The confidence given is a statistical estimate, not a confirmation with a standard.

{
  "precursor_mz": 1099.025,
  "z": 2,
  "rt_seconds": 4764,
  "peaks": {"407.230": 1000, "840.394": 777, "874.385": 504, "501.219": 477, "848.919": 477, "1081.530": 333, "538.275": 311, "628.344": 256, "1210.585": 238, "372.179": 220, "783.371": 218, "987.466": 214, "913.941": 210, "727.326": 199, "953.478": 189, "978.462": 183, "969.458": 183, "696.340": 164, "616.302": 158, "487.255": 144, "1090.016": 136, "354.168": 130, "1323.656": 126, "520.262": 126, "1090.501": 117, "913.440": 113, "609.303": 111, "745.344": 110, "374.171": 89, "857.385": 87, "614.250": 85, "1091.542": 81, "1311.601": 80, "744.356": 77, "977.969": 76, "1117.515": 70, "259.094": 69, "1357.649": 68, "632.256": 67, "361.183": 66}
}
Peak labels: 407.230 (y3 +PYK), 538.275 (y4 +M), 609.303 (y5 +A), 696.340 (y6 +S), 783.371 (y7 +S), 840.394 (y8 +G), 953.478 (y9 +I), 1081.530 (y10 +Q), 1210.585 (y11 +E), 1323.656 (y12 +I), 848.919 (y15²⁺ +PFE), 913.440 (y16²⁺ +E), 977.969 (y17²⁺ +E), 372.179 (b3 +EIE), 501.219 (b4 +E), 745.344 (b6 +PF), 874.385 (b7 +E), 987.466 (b8 +I), 1357.649 (b11 +EQI), 520.262 (y4-H2O), 354.168 (b3-H2O), 727.326 (b6-H2O), 969.458 (b8-H2O), 1090.016 (prec-H2O²⁺), 1090.501 (prec-NH3²⁺), 259.094 (int. EE), 374.171 (int. EPF), 487.255 (int. PFEI), 616.302 (int. PFEIE), 744.356 (int. PFEIEQ), 913.941 (y16²⁺ M+1)
Likeliest peptide: EIEEPFEIEQIGSSAMPYK
Match confidence: very high
Mods: none
Molecular formula: C98H149N21O34S
Calculated monoisotopic mass: 2196.0297 Da
Intensity explained: 88%
Bond coverage: 14 of 18
Residues the ladder does not order: E1-I2, P5-F6, P17-K19

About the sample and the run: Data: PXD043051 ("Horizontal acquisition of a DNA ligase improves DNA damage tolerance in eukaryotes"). Species sampled: Adineta vaga. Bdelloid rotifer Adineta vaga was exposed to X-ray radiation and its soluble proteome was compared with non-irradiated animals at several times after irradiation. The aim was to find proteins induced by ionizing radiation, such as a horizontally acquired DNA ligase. Sample details: material: whole animal soluble protein extract. Proteins were digested with trypsin. The mass spectrometer was timsTOF Pro.